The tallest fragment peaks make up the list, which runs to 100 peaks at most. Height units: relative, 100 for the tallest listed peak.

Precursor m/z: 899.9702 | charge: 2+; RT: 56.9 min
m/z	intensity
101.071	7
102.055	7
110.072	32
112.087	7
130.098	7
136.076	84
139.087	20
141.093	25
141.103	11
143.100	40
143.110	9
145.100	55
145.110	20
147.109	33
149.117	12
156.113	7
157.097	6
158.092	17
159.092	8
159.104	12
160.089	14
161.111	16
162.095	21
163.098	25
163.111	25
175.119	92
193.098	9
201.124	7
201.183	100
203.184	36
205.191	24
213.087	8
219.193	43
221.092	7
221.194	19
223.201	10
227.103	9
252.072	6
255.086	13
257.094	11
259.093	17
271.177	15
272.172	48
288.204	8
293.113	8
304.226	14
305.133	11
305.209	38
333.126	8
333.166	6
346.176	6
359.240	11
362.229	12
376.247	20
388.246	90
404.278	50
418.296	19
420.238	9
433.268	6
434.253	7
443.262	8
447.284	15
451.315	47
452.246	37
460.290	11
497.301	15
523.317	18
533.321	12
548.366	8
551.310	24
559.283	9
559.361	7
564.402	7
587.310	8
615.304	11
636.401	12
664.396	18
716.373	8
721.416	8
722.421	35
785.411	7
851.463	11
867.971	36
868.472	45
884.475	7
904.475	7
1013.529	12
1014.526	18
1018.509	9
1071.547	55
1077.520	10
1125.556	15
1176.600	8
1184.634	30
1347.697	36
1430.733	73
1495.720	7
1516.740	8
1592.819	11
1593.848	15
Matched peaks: y1+ +R at 175.119 | y2+ +I at 288.204 | y3+ +A at 359.240 | y4+ +T at 460.290 | y5+ +V at 559.361 | y6+ +Y at 722.421 | y7+ +E at 851.463 | y8+ +Y at 1014.526 | y9+ +G at 1071.547 | y10+ +L at 1184.634 | y11+ +Y at 1347.697 | b1+ +[iTRAQ8plex]-M[Oxidation] at 452.246 | b4+ +YLG at 785.411 | b6+ +YE at 1077.520 | y1-NH3+ at 158.092 | y2-NH3+ at 271.177 | y4-NH3+ at 443.262 | b2-CH4SO+ at 551.310 | b3-CH4SO+ at 664.396 | b4-CH4SO+ at 721.416 | b6-CH4SO+ at 1013.529 | precursor-CH4SO++ at 867.971 | E immonium at 102.055 | R-NH3 immonium at 112.087 | Y immonium at 136.076 | precursor-CH4SO++ iso1 at 868.472
Ranked matches:
1. [iTRAQ8plex]-M[Oxidation]YLGYEYVTAIR - 99%
Theoretical neutral mass: 1797.9278 Da; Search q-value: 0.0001; From protein: Serotransferrin (TF, P02787); Protein's organism: Homo sapiens; Residues whose order the peaks leave open: none

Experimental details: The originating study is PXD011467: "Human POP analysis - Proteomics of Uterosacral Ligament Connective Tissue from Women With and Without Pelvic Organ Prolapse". Species: Homo sapiens. The enzyme used for digestion was trypsin. Instrument: Q Exactive.